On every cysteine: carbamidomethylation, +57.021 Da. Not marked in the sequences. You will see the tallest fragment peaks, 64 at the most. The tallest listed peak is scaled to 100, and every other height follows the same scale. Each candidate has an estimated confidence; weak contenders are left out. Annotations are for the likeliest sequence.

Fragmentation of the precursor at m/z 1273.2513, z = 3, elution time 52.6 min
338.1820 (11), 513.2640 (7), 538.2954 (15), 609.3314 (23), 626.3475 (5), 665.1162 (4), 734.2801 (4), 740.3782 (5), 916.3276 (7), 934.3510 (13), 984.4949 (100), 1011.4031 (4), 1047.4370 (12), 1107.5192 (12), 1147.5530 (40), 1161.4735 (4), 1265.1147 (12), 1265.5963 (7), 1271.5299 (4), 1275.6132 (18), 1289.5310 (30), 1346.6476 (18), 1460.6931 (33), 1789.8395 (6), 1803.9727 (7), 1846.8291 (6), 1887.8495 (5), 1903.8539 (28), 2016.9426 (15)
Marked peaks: 338.1820 = y2; 538.2954 = y4; 609.3314 = y5; 740.3782 = y6; 984.4949 = y8; 1147.5530 = y9; 1275.6132 = y10; 1346.6476 = y11; 1460.6931 = y12; 1846.8291 = y16; 1903.8539 = y17; 2016.9426 = y18; 1265.1147 = y23(2+); 934.3510 = b8; 1047.4370 = b9; 1161.4735 = b10; 1289.5310 = b11; 916.3276 = b8-H2O; 1271.5299 = b11-H2O; 513.2640 = internal PTTNV; 626.3475 = internal PTTNVI
Proposed peptide: ATTCPCGWINQPTTNVIGGDDVNAQYPFMATVYR (high, 99%)
Modifications: only the fixed ones
Chemical formula: C166H249N45O53S3
Monoisotopic mass: 3816.7335 Da
Precursor mass error: -0.4 ppm
Bonds covered: 16 of 33
Protein's organism: Nezara viridula
Neutral mass: 3816.732 Da
Residues whose order the peaks leave open: A1-W8, P12-V16, G19-V22, P27-F28, T31-V32, Y33-R34

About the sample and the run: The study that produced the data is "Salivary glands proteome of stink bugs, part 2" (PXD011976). Sampled organism(s): Nezara viridula. The sample: material: salivary glands; sex and stage: mature female; extract: soluble protein extract, trypsin digest. The protease used was trypsin. Analysis was carried out on Q Exactive Plus.